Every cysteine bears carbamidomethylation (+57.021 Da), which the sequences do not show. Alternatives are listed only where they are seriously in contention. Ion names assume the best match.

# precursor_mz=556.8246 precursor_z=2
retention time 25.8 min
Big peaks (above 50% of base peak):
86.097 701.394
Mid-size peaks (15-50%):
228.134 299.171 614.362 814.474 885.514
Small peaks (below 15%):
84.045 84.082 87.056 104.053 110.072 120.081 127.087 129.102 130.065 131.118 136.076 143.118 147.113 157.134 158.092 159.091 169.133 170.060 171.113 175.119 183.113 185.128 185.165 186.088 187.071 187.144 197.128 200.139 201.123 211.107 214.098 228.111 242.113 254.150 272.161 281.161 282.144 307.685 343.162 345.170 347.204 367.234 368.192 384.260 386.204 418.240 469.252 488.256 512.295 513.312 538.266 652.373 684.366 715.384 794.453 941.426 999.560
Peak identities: 175.119 -> y1+ | 347.204 -> y3+ | 418.240 -> y4+ | 614.362 -> y6+ | 307.685 -> y6++ | 701.394 -> y7+ | 814.474 -> y8+ | 885.514 -> y9+ | 999.560 -> y10+ | 228.134 -> b2+ | 299.171 -> b3+ | 158.092 -> y1-NH3+ | 684.366 -> y7-NH3+ | 211.107 -> b2-NH3+ | 281.161 -> b3-H2O+ | 282.144 -> b3-NH3+ | 200.139 -> a2+ | 143.118 -> int. VA-CO | 157.134 -> int. AI-CO | 169.133 -> int. PV-CO | 171.113 -> int. VA | 183.113 -> int. IS-H2O | 185.128 -> int. AI | 186.088 -> int. NA | 197.128 -> int. PV | 201.123 -> int. IS | 254.150 -> int. AIS-H2O | 272.161 -> int. AIS | 386.204 -> int. NAIS | 86.097 -> Imm-L/I | 87.056 -> Imm-N
Top candidate: INAISPVAATR
Estimated probability: 0.99
Other possibilities: n/a
PTMs: none | Formula: C48H85N15O15 | Monoisotopic mass: 1111.6350 Da | Error: -0.3 ppm | Matched intensity: 78% | Cleavages seen: 8 of 10 | From protein: Short-chain alcohol dehydrogenase (CCNA_02178, A0A0H3C9R0) | Protein positions: 191-201 | Protein's organism: Caulobacter vibrioides

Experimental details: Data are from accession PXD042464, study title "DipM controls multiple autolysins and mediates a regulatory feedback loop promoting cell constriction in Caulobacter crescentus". Sample from Caulobacter vibrioides. Recorded for this sample: strain: NA1000 derivative; material: cells; extract: anti-FLAG co-immunoprecipitation after formaldehyde crosslinking. The peptides come from proteins digested with trypsin. Mass spectrometer Q Exactive Plus, fragmentation HCD.